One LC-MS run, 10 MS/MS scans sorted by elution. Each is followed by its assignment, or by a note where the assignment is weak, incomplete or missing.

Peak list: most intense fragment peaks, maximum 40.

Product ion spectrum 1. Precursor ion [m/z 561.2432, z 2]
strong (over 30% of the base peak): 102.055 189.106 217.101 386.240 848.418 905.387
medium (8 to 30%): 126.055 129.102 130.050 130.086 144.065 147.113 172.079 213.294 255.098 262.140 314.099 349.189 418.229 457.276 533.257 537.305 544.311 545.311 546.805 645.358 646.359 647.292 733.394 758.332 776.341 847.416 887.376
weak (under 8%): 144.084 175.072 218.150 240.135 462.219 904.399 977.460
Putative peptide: CLEENN[+0.9840]GVDK (0.98)
Precursor mass error: +1.1 ppm
Peak assignments:
102.055  imm(E)
129.102  y1-H2O
130.086  y1-NH3
147.113  y1
189.106  a2
217.101  b2
262.140  y2
418.229  y4
533.257  y5
647.292  y6
758.332  y7-H2O
776.341  y7
887.376  y8-H2O
905.387  y8

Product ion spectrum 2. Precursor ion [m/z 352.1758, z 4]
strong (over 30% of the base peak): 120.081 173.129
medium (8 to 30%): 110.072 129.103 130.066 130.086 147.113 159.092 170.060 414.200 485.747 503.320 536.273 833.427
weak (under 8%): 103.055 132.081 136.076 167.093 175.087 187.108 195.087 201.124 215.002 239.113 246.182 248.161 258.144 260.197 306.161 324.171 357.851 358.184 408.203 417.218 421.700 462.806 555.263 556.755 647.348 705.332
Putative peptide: FWTHWNRETK at M+1 (0.99)
Peak assignments:
110.072  imm(H)
120.081  imm(F)
129.103  y1-H2O
130.086  y1-NH3
147.113  y1
159.092  imm(W)
239.113  TH internal
248.161  y2
306.161  a2
357.851  y8 3+
358.184  y8 3+ 13C
417.218  y6 2+
485.747  y7 2+
536.273  y8 2+
647.348  y5
833.427  y6

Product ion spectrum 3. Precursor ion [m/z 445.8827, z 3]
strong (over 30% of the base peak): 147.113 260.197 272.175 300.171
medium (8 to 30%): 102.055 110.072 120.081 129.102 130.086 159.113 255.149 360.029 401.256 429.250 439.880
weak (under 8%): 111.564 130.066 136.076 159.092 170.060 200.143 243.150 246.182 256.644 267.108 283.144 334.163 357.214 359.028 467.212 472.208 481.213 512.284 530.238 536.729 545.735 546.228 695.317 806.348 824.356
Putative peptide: EDRFFEHEVK (0.99)
Precursor mass error: +0.6 ppm
Peak assignments:
102.055  a1
110.072  imm(H)
120.081  imm(F)
129.102  y1-H2O
130.086  y1-NH3
147.113  y1
246.182  y2
256.644  y4 2+
267.108  EH internal
357.214  y3-H2O
439.880  p-H2O 3+
472.208  b7-H2O 2+
481.213  b7 2+
512.284  y4
530.238  b4-H2O
536.729  b8-H2O 2+
545.735  b8 2+
695.317  b5
806.348  b6-H2O
824.356  b6

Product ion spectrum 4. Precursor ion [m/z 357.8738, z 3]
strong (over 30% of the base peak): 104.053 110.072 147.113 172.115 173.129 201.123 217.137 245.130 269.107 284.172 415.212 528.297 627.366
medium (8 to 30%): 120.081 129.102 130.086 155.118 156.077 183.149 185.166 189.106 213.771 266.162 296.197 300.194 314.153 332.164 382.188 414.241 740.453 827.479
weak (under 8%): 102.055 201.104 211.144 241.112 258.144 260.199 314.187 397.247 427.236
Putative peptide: MLSLVLMHK (0.99)
Precursor mass error: +1.4 ppm
Peak assignments:
104.053  imm(M)
110.072  imm(H)
129.102  y1-H2O
130.086  y1-NH3
147.113  y1
173.129  LS-CO internal
201.123  LS internal
217.137  a2
241.112  MH-CO internal
245.130  b2
266.162  y2-H2O
269.107  MH internal
284.172  y2
300.194  SLV internal
314.153  b3-H2O
314.187  y5 2+
332.164  b3
382.188  LMH internal
414.241  y7 2+
415.212  y3
427.236  b4-H2O
528.297  y4
627.366  y5
740.453  y6
827.479  y7

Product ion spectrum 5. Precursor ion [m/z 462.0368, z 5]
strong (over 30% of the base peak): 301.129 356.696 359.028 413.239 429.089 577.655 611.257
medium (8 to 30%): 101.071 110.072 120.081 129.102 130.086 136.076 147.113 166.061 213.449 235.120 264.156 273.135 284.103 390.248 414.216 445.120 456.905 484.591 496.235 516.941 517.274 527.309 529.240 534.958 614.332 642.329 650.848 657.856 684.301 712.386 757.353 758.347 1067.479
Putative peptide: YHIDLDPHFNDILGQHSRK at M+1 (0.99)
Peak assignments:
101.071  imm(Q)
110.072  imm(H)
120.081  imm(F)
129.102  y1-H2O
130.086  y1-NH3
136.076  imm(Y)
147.113  y1
235.120  PH internal
264.156  y4 2+
273.135  a2
301.129  b2
356.696  y6 2+
390.248  y3
413.239  y7 2+
414.216  b3
484.591  y12 3+
496.235  b8 2+
516.941  y13 3+
517.274  y13 3+ 13C
527.309  y4
529.240  b4
611.257  PHFND internal
614.332  a5
642.329  b5
657.856  y11 2+
684.301  b11 2+
712.386  y6
757.353  b6

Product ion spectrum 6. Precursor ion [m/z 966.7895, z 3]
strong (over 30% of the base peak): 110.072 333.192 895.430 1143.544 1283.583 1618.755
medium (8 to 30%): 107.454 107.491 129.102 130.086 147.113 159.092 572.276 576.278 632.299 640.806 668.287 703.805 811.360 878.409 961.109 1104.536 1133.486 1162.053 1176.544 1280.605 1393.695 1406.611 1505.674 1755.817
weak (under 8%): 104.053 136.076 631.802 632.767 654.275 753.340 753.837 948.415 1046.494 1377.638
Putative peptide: VDYPRNESGDMAAVIHPNLQDQDWK (0.99)
Precursor mass error: +2.2 ppm
Peak assignments:
104.053  imm(M)
110.072  imm(H)
129.102  y1-H2O
130.086  y1-NH3
136.076  imm(Y)
147.113  y1
159.092  imm(W)
333.192  y2
572.276  y9 2+
576.278  y4
631.802  y10-H2O 2+
632.299  y10-NH3 2+
632.767  b11 2+
640.806  y10 2+
668.287  b12 2+
703.805  b13 2+
753.340  b14 2+
753.837  b14 2+ 13C
878.409  b16 2+
895.430  y23 3+
961.109  p-NH3 3+
1046.494  y8
1104.536  b20 2+
1133.486  b10
1143.544  y9
1162.053  b21 2+
1280.605  y10
1283.583  b23 2+
1393.695  y11
1406.611  b13
1505.674  b14
1618.755  b15
1755.817  b16

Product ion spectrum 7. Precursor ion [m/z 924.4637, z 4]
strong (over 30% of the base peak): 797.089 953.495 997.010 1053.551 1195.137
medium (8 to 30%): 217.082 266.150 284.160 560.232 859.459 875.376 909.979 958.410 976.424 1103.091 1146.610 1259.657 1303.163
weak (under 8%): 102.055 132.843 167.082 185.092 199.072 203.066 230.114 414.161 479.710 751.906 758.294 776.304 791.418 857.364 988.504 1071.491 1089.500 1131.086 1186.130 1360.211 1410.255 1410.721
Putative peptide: SDTQQSEVTLSEPSVLSSTSQFQAEPVEGRRVSK at M+1 (0.90)
Peak assignments:
102.055  imm(E)
167.082  PS-H2O internal
185.092  PS internal
199.072  DT-H2O internal
203.066  b2
217.082  DT internal
230.114  TQ internal
266.150  PSV-H2O internal
284.160  PSV internal
414.161  b4-H2O
560.232  b5
751.906  y13 2+
758.294  b7-H2O
776.304  b7
797.089  y22 3+
857.364  b8-H2O
859.459  y15 2+
875.376  b8
909.979  y16 2+
953.495  y17 2+
958.410  b9-H2O
976.424  b9
988.504  y18-NH3 2+
997.010  y18 2+
1053.551  y19 2+
1071.491  b10-H2O
1089.500  b10
1103.091  y20 2+
1146.610  y21 2+
1186.130  y22-H2O 2+
1195.137  y22 2+
1259.657  y23 2+
1303.163  y24 2+
1410.255  y26 2+

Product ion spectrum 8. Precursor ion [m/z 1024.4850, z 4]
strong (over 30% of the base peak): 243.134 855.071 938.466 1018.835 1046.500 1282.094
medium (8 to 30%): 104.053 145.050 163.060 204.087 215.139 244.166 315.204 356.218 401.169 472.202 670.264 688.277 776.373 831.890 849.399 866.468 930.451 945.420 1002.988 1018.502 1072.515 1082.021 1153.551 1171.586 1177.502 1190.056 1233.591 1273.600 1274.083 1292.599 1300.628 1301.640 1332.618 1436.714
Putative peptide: IELPNSTSTEVEMTPSSEASEPVQN[+0.9840]GNLSHNIEAADAPK (0.60); else IELPNSTSTEVEMTPSSEASEPVQNGNLSHN[+0.9840]IEAADAPK (0.15)
The site of the modification is ambiguous.
Peak assignments for the first candidate:
104.053  imm(M)
215.139  a2
243.134  b2
244.166  y2
315.204  y3
356.218  b3
401.169  PSSE internal
472.202  PSSEA internal
776.373  y15 2+
831.890  y16-NH3 2+
855.071  y25 3+
938.466  y18 2+
1002.988  y19 2+
1046.500  y20 2+
1072.515  b10
1082.021  y21 2+
1171.586  b11
1190.056  y23 2+
1273.600  y25-NH3 2+
1282.094  y25 2+
1300.628  b12
1301.640  b12 13C
1332.618  y26 2+
1436.714  y14

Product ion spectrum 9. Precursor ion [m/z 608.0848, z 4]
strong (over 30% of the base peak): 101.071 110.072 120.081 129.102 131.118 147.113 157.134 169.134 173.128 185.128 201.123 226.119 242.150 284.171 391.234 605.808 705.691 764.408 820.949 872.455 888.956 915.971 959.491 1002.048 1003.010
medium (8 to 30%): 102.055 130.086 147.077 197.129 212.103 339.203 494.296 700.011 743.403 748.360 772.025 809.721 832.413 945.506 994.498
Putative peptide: ISPQLLLATHRFMATEVEPFK at M+1 (0.90)
Peak assignments:
101.071  imm(Q)
102.055  imm(E)
110.072  imm(H)
120.081  imm(F)
129.102  y1-H2O
130.086  y1-NH3
147.113  y1
173.128  a2
201.123  b2
339.203  PQL internal
391.234  y3
743.403  y19 3+
832.413  y14 2+
888.956  y15 2+
945.506  y16 2+
1002.048  y17 2+

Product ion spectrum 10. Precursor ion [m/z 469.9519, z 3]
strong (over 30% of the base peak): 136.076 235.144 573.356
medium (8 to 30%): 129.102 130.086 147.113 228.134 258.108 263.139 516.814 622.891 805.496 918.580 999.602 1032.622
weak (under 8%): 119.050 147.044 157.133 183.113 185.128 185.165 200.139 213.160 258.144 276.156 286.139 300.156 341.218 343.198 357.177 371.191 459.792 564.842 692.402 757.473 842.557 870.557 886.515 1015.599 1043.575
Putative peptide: YVLNIIRFLEK (0.99)
Precursor mass error: +3.8 ppm
Peak assignments:
129.102  y1-H2O
130.086  y1-NH3
136.076  imm(Y)
147.113  y1
185.165  VL-CO internal
200.139  LN-CO internal
213.160  VL internal
228.134  LN internal
235.144  a2
258.144  y2-H2O
263.139  b2
276.156  y2
341.218  LNI internal
459.792  y7 2+
516.814  y8 2+
564.842  y9-NH3 2+
573.356  y9 2+
622.891  y10 2+
805.496  y6
918.580  y7
1015.599  y8-NH3
1032.622  y8

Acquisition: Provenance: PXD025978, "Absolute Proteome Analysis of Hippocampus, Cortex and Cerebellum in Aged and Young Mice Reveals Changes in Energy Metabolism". The material is from Mus musculus. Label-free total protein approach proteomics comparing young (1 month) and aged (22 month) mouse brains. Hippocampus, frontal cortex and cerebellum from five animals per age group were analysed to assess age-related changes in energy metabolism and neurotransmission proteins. Sample details: strain: C57BL/10J; extract: SDS lysate, MED FASP LysC and trypsin digest. Proteolysis: trypsin. Instrument: Q Exactive HF (fragmentation by HCD).